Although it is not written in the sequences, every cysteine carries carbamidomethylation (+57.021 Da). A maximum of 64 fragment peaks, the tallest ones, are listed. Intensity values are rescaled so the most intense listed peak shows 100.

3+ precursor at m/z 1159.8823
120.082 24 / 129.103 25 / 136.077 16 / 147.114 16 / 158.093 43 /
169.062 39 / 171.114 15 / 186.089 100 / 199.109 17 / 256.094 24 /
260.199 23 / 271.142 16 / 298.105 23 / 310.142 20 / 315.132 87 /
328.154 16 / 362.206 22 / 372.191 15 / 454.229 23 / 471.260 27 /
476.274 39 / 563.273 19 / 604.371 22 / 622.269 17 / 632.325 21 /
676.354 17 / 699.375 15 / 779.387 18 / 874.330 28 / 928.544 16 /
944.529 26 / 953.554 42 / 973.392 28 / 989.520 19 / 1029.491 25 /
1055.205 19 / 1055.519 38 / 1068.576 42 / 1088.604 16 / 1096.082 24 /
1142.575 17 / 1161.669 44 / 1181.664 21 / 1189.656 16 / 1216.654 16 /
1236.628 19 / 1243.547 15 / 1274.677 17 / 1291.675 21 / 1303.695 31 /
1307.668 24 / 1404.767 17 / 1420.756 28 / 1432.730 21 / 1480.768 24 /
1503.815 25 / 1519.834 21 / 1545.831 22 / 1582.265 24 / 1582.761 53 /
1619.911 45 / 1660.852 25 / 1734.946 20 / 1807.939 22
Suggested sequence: NAEPTECEEQVAQALFDLENTNQELKSELK
Match confidence: probable, 90%
Modifications: only the fixed ones
Matched intensity: 45%
Neutral mass: 3476.625 Da
Ions assigned: 186.089: b_2; 315.132: b_3; 1582.761: y_27(2+) isotope; 158.093: a_2; 169.062: b_2-NH3; 476.274: y_4; 1303.695: y_11; 1660.852: y_14; 129.103: y_1-H2O; 1096.082: y_19(2+); 1582.265: y_27(2+); 120.082: imm(F); 260.199: y_2; 298.105: b_3-NH3; 1545.831: y_13; 1807.939: y_15; 604.371: y_5; 1432.730: y_12; 310.142: internal-EPT-H2O; 1088.604: y_9; 147.114: y_1; 1189.656: y_10; 271.142: internal-AQA; 328.154: internal-EPT

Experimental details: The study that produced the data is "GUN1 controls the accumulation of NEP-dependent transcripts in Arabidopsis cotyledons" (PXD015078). organism=Arabidopsis thaliana. Sample conditions: strain: Col-0; genotype: wild type; material: seedlings (cotyledons); treatment: lincomycin; time: 6 days after sowing; extract: soluble protein fraction. The peptides come from proteins digested with trypsin. The instrument in this experiment was Q Exactive.